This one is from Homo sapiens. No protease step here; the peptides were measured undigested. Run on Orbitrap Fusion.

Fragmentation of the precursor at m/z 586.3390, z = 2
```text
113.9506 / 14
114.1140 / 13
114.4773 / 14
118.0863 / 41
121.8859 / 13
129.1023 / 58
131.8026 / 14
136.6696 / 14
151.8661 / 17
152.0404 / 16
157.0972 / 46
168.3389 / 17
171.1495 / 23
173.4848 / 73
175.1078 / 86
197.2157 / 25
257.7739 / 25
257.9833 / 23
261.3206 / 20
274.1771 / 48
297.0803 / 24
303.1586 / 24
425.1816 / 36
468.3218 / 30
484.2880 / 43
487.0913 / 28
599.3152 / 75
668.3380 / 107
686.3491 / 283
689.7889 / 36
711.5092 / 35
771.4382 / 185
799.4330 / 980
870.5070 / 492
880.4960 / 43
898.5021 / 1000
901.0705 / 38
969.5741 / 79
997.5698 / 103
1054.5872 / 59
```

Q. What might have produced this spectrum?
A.
* RVIDDSLVVGV, 99%

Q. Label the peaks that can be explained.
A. 118.09 = y1, 175.11 = y2, 274.18 = y3, 484.29 = b4, 599.32 = b5, 686.35 = b6, 799.43 = b7, 898.50 = b8, 997.57 = b9, 1054.59 = b10, 157.10 = y2-H2O, 668.34 = b6-H2O, 880.50 = b8-H2O, 771.44 = a7, 870.51 = a8, 969.57 = a9

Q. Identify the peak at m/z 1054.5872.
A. Peak at m/z 1054.5872, assigned b10: the first 10 residues (RVIDDSLVVG), charge 1+.

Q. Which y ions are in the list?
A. y1, y2 and y3.